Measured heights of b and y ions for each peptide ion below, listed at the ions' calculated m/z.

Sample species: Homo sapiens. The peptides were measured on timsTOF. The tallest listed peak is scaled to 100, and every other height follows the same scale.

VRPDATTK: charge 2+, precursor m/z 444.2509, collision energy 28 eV
248.160	47	y2
256.177	19	b2
420.245	62	y4
468.257	82	b4
539.294	94	b5
632.325	28	y6
640.341	100	b6
741.389	41	b7
788.426	50	y7

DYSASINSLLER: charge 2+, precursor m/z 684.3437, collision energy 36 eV
279.098	88	b2
304.162	21	y2
366.130	55	b3
417.246	60	y3
437.167	85	b4
617.362	62	y5
731.405	100	y6
844.489	78	y7
931.521	25	y8
951.442	34	b9
1002.558	73	y9
1089.590	35	y10

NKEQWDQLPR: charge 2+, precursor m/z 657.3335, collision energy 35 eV
385.256	29	y3
500.246	36	b4
513.314	42	y4
628.341	100	y5
814.421	52	y6
942.479	50	y7
1071.522	32	y8

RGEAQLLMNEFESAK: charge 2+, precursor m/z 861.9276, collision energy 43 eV
305.182	45	y3
343.172	73	b3
414.210	48	b4
434.225	100	y4
542.268	49	b5
581.293	47	y5
710.336	22	y6
768.436	68	b7
824.378	45	y7
899.477	52	b8
1013.520	32	b9
1142.562	21	b10
1289.631	24	b11
1509.725	17	y13

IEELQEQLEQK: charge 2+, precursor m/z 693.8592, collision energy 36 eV
243.134	87	b2
372.177	100	b3
404.214	89	y3
485.261	68	b4
517.298	57	y4
613.319	85	b5
645.357	63	y5
742.362	18	b6
774.399	100	y6
870.420	31	b7
902.458	82	y7
1015.542	25	y8
1273.627	64	y10

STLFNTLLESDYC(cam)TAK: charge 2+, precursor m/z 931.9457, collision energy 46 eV
302.171	44	b3
319.198	53	y3
449.239	62	b4
479.228	67	y4
563.282	7	b5
642.292	36	y5
664.330	56	b6
757.319	42	y6
777.414	58	b7
844.351	37	y7
973.393	100	y8
1086.477	90	y9
1106.573	25	b10
1199.561	43	y10
1221.600	51	b11
1300.609	31	y11
1414.652	33	y12
1561.720	17	y13

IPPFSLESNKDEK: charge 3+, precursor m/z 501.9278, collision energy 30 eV
391.182	100	y3
542.297	31	b5
598.793	75	y10^2+
647.320	22	y11^2+
720.352	27	y6
1049.511	20	y9